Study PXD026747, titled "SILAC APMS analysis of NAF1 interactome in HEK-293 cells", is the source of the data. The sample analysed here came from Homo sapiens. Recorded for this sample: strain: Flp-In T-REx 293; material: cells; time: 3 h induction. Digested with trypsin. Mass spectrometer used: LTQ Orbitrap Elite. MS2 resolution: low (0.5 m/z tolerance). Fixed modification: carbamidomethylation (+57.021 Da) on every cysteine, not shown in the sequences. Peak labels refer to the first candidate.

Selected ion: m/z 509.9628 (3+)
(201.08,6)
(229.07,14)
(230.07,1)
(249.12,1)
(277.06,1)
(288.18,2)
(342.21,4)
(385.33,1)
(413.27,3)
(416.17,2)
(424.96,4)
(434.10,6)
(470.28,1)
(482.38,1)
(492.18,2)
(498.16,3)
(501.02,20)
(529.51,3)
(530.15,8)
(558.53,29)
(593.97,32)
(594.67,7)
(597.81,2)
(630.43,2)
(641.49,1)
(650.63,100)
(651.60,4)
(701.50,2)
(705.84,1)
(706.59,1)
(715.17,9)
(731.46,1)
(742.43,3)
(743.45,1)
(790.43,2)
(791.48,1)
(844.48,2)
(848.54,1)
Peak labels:
558.53: y10++
593.97: y11++ +A
650.63: y12++ +I
715.17: y13++ +E
229.07: b2+ +VE
342.21: b3+ +I
201.08: a2+
Rank 1: VEIAGPGFINVHLR(+6.02), fairly confident, 90%
Modifications: a heavy SILAC label on R14 | Molecular formula: C64[13C]6H112N20O18 | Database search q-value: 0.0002 | Protein: Arginine--tRNA ligase, cytoplasmic (RARS1, P54136) | Protein's organism: Homo sapiens | Precursor neutral mass: 1526.867 Da | Residues whose order the peaks leave open: G5-R14